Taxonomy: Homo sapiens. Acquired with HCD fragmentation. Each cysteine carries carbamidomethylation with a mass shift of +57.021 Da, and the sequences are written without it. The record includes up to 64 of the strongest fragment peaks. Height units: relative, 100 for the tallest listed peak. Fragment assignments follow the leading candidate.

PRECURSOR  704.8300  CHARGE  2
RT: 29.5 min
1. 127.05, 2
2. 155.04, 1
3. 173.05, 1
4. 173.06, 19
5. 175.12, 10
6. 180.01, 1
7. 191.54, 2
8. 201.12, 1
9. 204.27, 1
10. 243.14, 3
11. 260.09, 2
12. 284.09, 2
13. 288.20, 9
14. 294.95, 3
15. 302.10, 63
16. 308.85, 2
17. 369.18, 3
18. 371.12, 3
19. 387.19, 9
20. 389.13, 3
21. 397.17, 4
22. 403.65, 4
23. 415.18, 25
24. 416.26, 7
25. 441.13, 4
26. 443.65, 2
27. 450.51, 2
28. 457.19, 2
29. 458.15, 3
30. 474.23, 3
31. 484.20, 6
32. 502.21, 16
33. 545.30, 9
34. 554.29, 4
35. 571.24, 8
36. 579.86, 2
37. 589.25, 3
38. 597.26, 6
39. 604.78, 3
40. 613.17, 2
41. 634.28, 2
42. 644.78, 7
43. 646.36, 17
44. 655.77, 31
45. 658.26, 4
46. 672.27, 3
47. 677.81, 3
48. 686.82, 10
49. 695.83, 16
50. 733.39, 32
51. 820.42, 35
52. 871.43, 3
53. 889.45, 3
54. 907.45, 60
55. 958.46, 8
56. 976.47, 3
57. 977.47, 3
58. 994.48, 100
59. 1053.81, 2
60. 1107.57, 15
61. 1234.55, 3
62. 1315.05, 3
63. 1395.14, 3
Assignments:
- 175.12: y(1)
- 288.20: y(2)
- 416.26: y(3)
- 545.30: y(4)
- 646.36: y(5)
- 733.39: y(6)
- 820.42: y(7)
- 907.45: y(8)
- 994.48: y(9)
- 1107.57: y(10)
- 554.29: y(10) 2+
- 173.06: b(2)
- 302.10: b(3)
- 415.18: b(4)
- 502.21: b(5)
- 589.25: b(6)
- 1234.55: b(12)
- 889.45: y(8)-H2O
- 976.47: y(9)-H2O
- 284.09: b(3)-H2O
- 397.17: b(4)-H2O
- 484.20: b(5)-H2O
- 571.24: b(6)-H2O
- 387.19: a(4)
- 695.83: parent-H2O 2+
- 201.12: int. LS
- 243.14: int. EL
- 977.47: y(9)-H2O 13C
Rank 1: GDELSSSSTEQIR [secure]
Molecular formula: C55H93N17O26
Calculated monoisotopic mass: 1407.6478 Da
Mass error: -1.6 ppm
Share of listed intensity explained: 78%
From protein: Rho GTPase-activating protein 12 (ARHGAP12, Q8IWW6)
Protein positions: 216-228
Organism: Homo sapiens
Precursor neutral mass: 1407.645 Da
Order taken from the database: G1-D2